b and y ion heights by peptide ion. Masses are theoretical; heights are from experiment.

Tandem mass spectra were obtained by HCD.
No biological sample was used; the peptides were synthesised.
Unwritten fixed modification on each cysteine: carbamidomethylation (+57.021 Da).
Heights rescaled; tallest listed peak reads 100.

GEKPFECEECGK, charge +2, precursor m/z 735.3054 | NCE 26
147.11 16 y1
204.13 71 y2
364.16 100 y3
493.21 40 y4
622.25 29 y5
642.27 45 y10(2+)
688.33 38 b6
782.28 62 y6
848.36 28 b7
977.40 26 b8
1106.45 36 b9
1155.44 74 y9
1266.48 36 b10

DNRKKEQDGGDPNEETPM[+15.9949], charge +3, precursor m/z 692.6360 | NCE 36
166.05 16 y1
230.08 1 b2
263.11 100 y2
321.69 1 b5(2+)
364.15 5 y3
386.18 2 b3
450.24 1 b7(2+)
507.75 2 b8(2+)
514.27 1 b4
536.26 1 b9(2+)
564.77 2 b10(2+)
622.29 10 b11(2+)
642.37 1 b5
670.81 1 b12(2+)
727.83 3 b13(2+)
771.41 1 b6
792.36 4 b14(2+)
856.88 4 b15(2+)
907.40 5 b16(2+)
1014.50 1 b8
1071.52 1 b9
1128.54 1 b10
1243.57 2 b11

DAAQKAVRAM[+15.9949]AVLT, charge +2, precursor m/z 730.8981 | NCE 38
120.07 11 y1
187.07 100 b2
233.15 22 y2
258.11 52 b3
386.17 14 b4
420.74 5 b8(2+)
456.26 6 b9(2+)
514.26 2 b5
529.77 29 b10(2+)
538.32 1 y10(2+)
565.29 35 b11(2+)
585.30 13 b6
614.83 13 b12(2+)
671.37 3 b13(2+)
673.38 5 y13(2+)
684.37 5 b7
777.43 4 y7
840.47 5 b8
876.50 6 y8
911.51 3 b9
947.53 16 y9
1075.63 10 y10
1129.58 6 b11
1203.69 2 y11
1228.65 5 b12

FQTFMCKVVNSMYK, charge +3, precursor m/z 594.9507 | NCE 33
147.11 100 y1
276.13 71 b2
310.18 64 y2
377.18 10 b3
441.22 20 y3
484.77 11 y8(2+)
528.25 25 y4
564.78 37 y9(2+)
630.30 51 y10(2+)
642.29 43 y5
703.84 24 y11(2+)
741.36 74 y6
754.36 94 y12(2+)
818.39 17 y13(2+)
840.43 67 y7
968.52 33 y8
1128.55 31 y9
1259.59 21 y10

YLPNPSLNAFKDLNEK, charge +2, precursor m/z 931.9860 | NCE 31
147.11 1 y1
276.16 2 y2
277.15 4 b2
374.21 1 b3
390.20 3 y3
488.25 1 b4
503.28 5 y4
585.30 1 b5
596.32 1 y10(2+)
618.31 3 y5
639.84 1 y11(2+)
688.36 41 y12(2+)
745.39 8 y13(2+)
746.40 3 y6
793.91 100 y14(2+)
794.41 18 b14(2+)
850.45 6 y15(2+)
893.47 4 y7
964.51 3 y8
1078.55 7 y9
1191.64 4 y10
1278.67 3 y11
1360.69 1 b12
1375.72 21 y12
1489.76 2 y13
1586.82 6 y14
1587.82 2 b14

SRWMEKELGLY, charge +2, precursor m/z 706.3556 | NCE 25
182.08 20 y1
244.14 14 b2
295.17 14 y2
352.19 7 y3
409.70 2 b6(2+)
430.22 5 b3
465.27 5 y4
474.22 14 b7(2+)
530.77 37 b8(2+)
559.28 37 b9(2+)
561.26 25 b4
594.31 3 y5
615.82 100 b10(2+)
690.30 45 b5
722.41 8 y6
818.40 26 b6
851.45 3 y7
947.44 29 b7
1060.52 24 b8
1117.55 19 b9
1168.57 5 y9

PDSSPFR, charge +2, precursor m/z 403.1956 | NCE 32
175.12 15 y1
213.09 21 b2
300.12 4 b3
322.19 2 y2
387.15 1 b4
419.24 21 y3
506.27 14 y4
593.30 83 y5
708.33 100 y6

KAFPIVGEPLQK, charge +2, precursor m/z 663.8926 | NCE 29
147.11 8 y1
200.14 7 b2
275.17 9 y2
347.21 41 b3
357.22 1 b7(2+)
388.26 2 y3
421.74 2 b8(2+)
442.27 1 y8(2+)
444.26 2 b4
470.27 2 b9(2+)
485.31 43 y4
490.79 17 y9(2+)
526.81 1 b10(2+)
557.34 7 b5
564.33 29 y10(2+)
590.84 1 b11(2+)
614.35 3 y5
656.41 13 b6
671.37 33 y6
713.43 2 b7
770.44 23 y7
842.48 22 b8
883.52 12 y8
939.53 1 b9
980.58 100 y9
1052.61 13 b10
1127.65 18 y10
1180.67 6 b11
1198.68 15 y11